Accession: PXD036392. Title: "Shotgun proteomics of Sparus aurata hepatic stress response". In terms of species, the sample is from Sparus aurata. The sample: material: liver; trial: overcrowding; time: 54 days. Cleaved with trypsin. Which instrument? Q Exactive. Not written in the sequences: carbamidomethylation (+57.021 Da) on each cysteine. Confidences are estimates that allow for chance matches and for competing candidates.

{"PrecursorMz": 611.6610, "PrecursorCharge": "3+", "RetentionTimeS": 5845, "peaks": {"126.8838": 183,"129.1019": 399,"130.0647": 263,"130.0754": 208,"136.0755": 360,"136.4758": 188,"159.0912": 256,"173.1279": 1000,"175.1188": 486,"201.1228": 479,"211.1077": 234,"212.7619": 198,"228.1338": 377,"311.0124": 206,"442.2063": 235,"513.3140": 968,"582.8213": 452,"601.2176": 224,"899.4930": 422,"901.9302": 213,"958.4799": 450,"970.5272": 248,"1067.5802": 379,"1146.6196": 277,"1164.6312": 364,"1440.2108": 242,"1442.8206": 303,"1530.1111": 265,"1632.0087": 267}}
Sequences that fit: {"VQPAWSPPAGTEVPQLR": 0.90}
Modifications: none; Theoretical neutral mass: 1831.9581 Da; Mass error: +1.7 ppm; Share of listed intensity explained: 46%; Backbone bonds with an ion: 7 of 16; From protein: Cysteine--tRNA ligase, cytoplasmic (CARS1, A0A671X7Q2); Stretches of unproven order: V1-Q2, P3-S6, G10-V13, P14-L16
Fragment annotation: 175.1188 is y1; 513.3140 is y4; 899.4930 is y8; 970.5272 is y9; 1067.5802 is y10; 1164.6312 is y11; 582.8213 is y11^2+; 228.1338 is b2; 1146.6196 is y11-H2O; 211.1077 is b2-NH3; 442.2063 is internal PAWS; 159.0912 is immonium W